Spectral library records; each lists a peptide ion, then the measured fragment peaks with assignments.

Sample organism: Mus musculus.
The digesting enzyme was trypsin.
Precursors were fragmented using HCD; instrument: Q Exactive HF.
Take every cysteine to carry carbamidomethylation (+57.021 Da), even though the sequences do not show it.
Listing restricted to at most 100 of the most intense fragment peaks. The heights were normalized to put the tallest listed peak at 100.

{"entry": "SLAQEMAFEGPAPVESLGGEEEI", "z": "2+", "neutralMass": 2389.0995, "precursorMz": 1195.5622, "masses": [169.134, 173.129, 186.077, 187.072, 197.129, 200.104, 201.123, 204.087, 231.098, 237.124, 241.082, 243.134, 244.092, 258.109, 259.093, 261.146, 272.161, 298.103, 305.064, 312.156, 316.115, 326.171, 329.146, 355.125, 370.124, 372.177, 373.136, 388.136, 389.149, 395.194, 400.220, 413.204, 426.199, 441.198, 443.160, 443.194, 445.157, 460.186, 484.168, 494.226, 494.262, 502.178, 505.277, 508.278, 511.252, 514.234, 526.287, 529.261, 533.272, 551.283, 555.241, 565.300, 573.258, 584.303, 590.229, 597.251, 615.266, 625.266, 633.271, 638.318, 642.294, 643.289, 660.305, 684.285, 696.305, 702.297, 713.330, 714.322, 718.055, 731.341, 733.391, 746.356, 751.399, 762.348, 769.372, 815.373, 827.390, 833.391, 860.396, 878.409, 898.421, 937.456, 962.434, 989.443, 994.482, 1007.449, 1027.459, 1064.476, 1123.531, 1140.545, 1158.555, 1161.528, 1232.556, 1252.568, 1326.642, 1365.661, 1383.667, 1512.699, 1513.714, 1659.775], "heights": [15, 21, 11, 21, 30, 29, 33, 17, 12, 11, 35, 65, 27, 32, 52, 10, 15, 10, 48, 14, 12, 57, 27, 23, 15, 27, 30, 14, 24, 17, 17, 20, 17, 10, 20, 10, 14, 24, 20, 28, 11, 53, 13, 17, 47, 13, 16, 41, 16, 24, 15, 12, 23, 11, 12, 12, 22, 20, 25, 12, 38, 15, 25, 18, 15, 26, 50, 25, 27, 45, 14, 33, 11, 11, 30, 10, 12, 29, 16, 39, 40, 10, 29, 21, 15, 37, 38, 18, 28, 28, 97, 10, 24, 34, 26, 13, 100, 10, 14, 12], "ion": ["int. PV-CO", "a2", "", "int. EG", "int. PV", "int. AQ", "b2", "", "int. EE-CO", "", "int. EE-H2O", "y2-H2O", "int. GGE", "int. QE", "int. EE", "y2", "b3", "int. GEE-H2O", "", "", "int. GEE", "int. PVE", "int. AQE", "", "int. EEE-H2O", "y3-H2O", "int. GGEE", "int. EEE", "int. QEM", "", "b4", "int. PVES", "", "", "", "", "int. GEEE", "int. AQEM", "", "", "int. PAPVE", "", "", "", "b5-H2O", "", "int. PVESL", "b5", "", "", "", "", "", "", "", "", "y6-H2O", "", "y6", "", "b6-H2O", "", "b6", "", "", "", "b7-H2O", "b7-NH3", "", "b7", "", "y7", "", "", "", "y8-H2O", "", "y8", "b8-H2O", "b8", "", "", "y9", "b9-H2O", "", "b9", "", "b10", "", "y11-H2O", "y11", "b11", "b12", "", "y13", "y14-H2O", "y14", "y15", "y15+i", "y16"]}
Match probability: 99%

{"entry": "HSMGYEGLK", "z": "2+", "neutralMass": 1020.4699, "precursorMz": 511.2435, "masses": [143.118, 147.113, 152.082, 156.077, 157.061, 157.134, 175.119, 178.053, 179.093, 180.077, 185.128, 193.098, 195.088, 197.103, 207.087, 209.621, 209.634, 221.092, 225.098, 248.160, 250.017, 260.197, 267.121, 275.923, 276.101, 284.038, 293.113, 305.052, 308.117, 317.219, 317.240, 320.118, 338.129, 350.135, 356.138, 361.244, 374.976, 376.971, 388.746, 402.746, 403.247, 407.157, 411.170, 413.160, 421.154, 428.251, 431.256, 431.756, 446.261, 449.150, 459.765, 460.270, 476.272, 492.248, 493.234, 493.726, 502.237, 520.240, 538.196, 542.805, 543.807, 548.229, 550.199, 554.342, 558.212, 558.257, 576.223, 577.319, 586.820, 601.305, 607.218, 609.326, 623.286, 630.344, 636.273, 639.430, 648.358, 651.280, 666.346, 667.423, 668.429, 677.272, 687.257, 688.337, 705.266, 710.316, 712.366, 734.295, 738.313, 744.276, 762.288, 797.387, 829.366, 839.351, 847.379, 857.363, 866.408, 875.371, 884.419, 894.401], "heights": [4, 60, 6, 5, 3, 10, 5, 6, 8, 11, 6, 4, 6, 16, 6, 41, 5, 5, 59, 3, 3, 11, 11, 7, 4, 3, 3, 5, 11, 46, 3, 5, 4, 8, 4, 2, 3, 4, 4, 3, 3, 6, 5, 6, 4, 6, 4, 5, 17, 3, 8, 10, 2, 4, 3, 4, 55, 4, 6, 4, 7, 8, 3, 4, 6, 3, 21, 18, 3, 5, 4, 9, 3, 5, 4, 6, 12, 3, 29, 4, 6, 4, 7, 6, 6, 3, 4, 7, 4, 19, 32, 47, 8, 3, 13, 12, 7, 8, 100, 23], "ion": ["", "y1", "", "", "", "", "", "", "", "", "", "int. GY-CO", "", "a2", "", "", "", "int. GY", "b2", "", "", "y2", "", "", "int. SMG", "", "int. YE", "", "", "y3", "", "", "b3-H2O", "int. GYE", "b3", "", "", "", "", "", "", "int. GYEG", "", "b4", "", "y4-H2O", "", "", "y4", "", "", "", "", "", "", "", "precursor-H2O^2", "", "", "", "", "a5", "", "", "b5-H2O", "", "b5", "", "", "", "", "y5", "", "", "", "", "", "", "y6", "", "", "a6", "b6-H2O", "", "b6", "", "", "a7", "", "b7-H2O", "b7", "y7", "", "", "a8", "b8-H2O", "y8-H2O", "b8", "y8", ""]}
Match probability: 99%

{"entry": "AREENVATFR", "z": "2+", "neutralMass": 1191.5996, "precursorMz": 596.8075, "masses": [141.102, 143.118, 147.113, 155.071, 158.093, 160.043, 175.119, 178.054, 187.145, 189.058, 208.984, 208.994, 210.026, 211.009, 211.119, 212.021, 212.041, 217.083, 228.146, 234.145, 246.080, 256.202, 258.145, 260.107, 262.057, 262.151, 285.010, 286.151, 287.008, 303.178, 305.051, 305.161, 312.065, 322.188, 322.654, 324.131, 330.076, 338.906, 340.162, 342.130, 355.070, 357.067, 357.188, 359.066, 373.189, 400.091, 400.714, 401.096, 402.088, 406.210, 413.215, 416.692, 418.205, 423.236, 441.880, 449.745, 450.173, 486.231, 494.272, 526.301, 535.745, 547.247, 552.777, 567.290, 574.795, 579.289, 579.787, 587.308, 587.803, 593.341, 600.274, 639.385, 644.301, 647.308, 671.350, 685.002, 685.338, 690.358, 699.344, 707.387, 720.332, 742.384, 770.379, 799.416, 832.369, 836.431, 837.414, 853.418, 868.484, 871.429, 930.473, 947.454, 948.446, 965.471, 982.468, 990.503, 1018.497, 1036.511, 1065.986, 1104.539], "heights": [4, 18, 8, 6, 6, 9, 50, 49, 4, 7, 8, 100, 29, 4, 32, 8, 4, 4, 7, 5, 12, 18, 4, 8, 5, 9, 4, 4, 6, 30, 11, 12, 9, 5, 17, 4, 30, 4, 7, 6, 5, 15, 6, 4, 4, 5, 4, 5, 5, 7, 7, 4, 5, 9, 4, 13, 5, 9, 21, 8, 4, 5, 15, 4, 18, 10, 11, 6, 24, 12, 8, 14, 94, 6, 8, 4, 5, 5, 12, 19, 4, 5, 21, 8, 4, 18, 4, 12, 5, 17, 5, 6, 6, 40, 4, 15, 14, 9, 5, 4], "ion": ["", "", "", "", "y1-NH3", "", "y1", "", "", "", "", "", "", "", "b2-NH3", "", "", "", "b2", "", "", "", "", "", "", "", "", "", "", "", "", "y2-NH3", "", "y2", "", "", "", "", "b3-NH3", "", "", "", "b3", "", "", "", "", "", "", "y3-NH3", "", "", "", "y3", "", "", "", "b4", "y4", "", "", "", "y9-NH3^2", "", "", "", "", "", "precursor-H2O^2", "y5", "b5", "", "", "", "a6", "", "", "y6-NH3", "b6", "y6", "", "a7", "b7", "", "", "y7", "", "b8-H2O", "", "b8", "", "y8-H2O", "y8-NH3", "y8", "", "a9", "b9", "", "", "y9-NH3"]}
Match probability: 99%